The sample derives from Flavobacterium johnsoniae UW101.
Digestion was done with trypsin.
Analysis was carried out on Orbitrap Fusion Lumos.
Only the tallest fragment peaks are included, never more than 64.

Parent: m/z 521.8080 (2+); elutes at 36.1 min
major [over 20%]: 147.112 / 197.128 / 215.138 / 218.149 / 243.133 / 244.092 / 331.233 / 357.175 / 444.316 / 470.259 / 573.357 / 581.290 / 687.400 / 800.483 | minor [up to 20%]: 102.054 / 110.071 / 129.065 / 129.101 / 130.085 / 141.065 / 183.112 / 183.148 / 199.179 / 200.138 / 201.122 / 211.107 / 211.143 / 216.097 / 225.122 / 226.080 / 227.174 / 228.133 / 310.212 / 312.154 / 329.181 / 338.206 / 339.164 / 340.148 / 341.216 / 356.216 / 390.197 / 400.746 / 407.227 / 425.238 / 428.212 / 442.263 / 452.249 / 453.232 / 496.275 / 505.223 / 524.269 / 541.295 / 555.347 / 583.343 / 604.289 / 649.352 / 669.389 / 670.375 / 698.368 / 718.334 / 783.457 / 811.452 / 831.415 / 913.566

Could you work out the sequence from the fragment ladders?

The precursor's neutral mass is 1041.601 Da, given m/z 521.8080 and charge 2+.

The y ladder begins at 19.018 (water plus a proton) and is read from the C-terminus:
y1 147.112: +128.094 = K
y2 218.149: +71.037 = A
y3 331.233: +113.084 = L/I
y4 444.316: +113.083 = L/I
y5 573.357: +129.041 = E
y6 687.400: +114.043 = N
y7 800.483: +113.083 = L/I
y8 913.566: +113.083 = L/I
MH+ minus the last y ion: 129.04 = E

Here is the b series, read from the N-terminus and starting from a proton (1.007):
b2 243.133: +242.126 = possibly E + L/I, or K + N
b3 356.216: +113.083 = L/I
b4 470.259: +114.043 = N

We match the spectrum to ELLNELIAK, calculated mass 1041.607 Da. The masses do not tell L from I, so that choice is not read from the ladders.

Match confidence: 99%
Peaks accounted for: 102.054: a1; 129.101: y1-H2O; 130.085: y1-NH3; 147.112: y1; 199.179: int. LL-CO; 200.138: y2-H2O; 201.122: y2-NH3; 215.138: a2; 216.097: int. NE-CO; 218.149: y2; 225.122: b2-H2O; 226.080: int. NE-H2O; 227.174: int. LL; 228.133: int. LN; 243.133: b2; 244.092: int. NE; 331.233: y3; 338.206: b3-H2O; 339.164: int. LNE-H2O; 341.216: int. LLN; 356.216: b3; 357.175: int. LNE; 400.746: y7 2+; 442.263: a4; 444.316: y4; 452.249: b4-H2O; 453.232: b4-NH3; 470.259: b4; 555.347: y5-H2O; 573.357: y5; 581.290: b5-H2O; 669.389: y6-H2O; 670.375: y6-NH3; 687.400: y6; 783.457: y7-NH3; 800.483: y7; 913.566: y8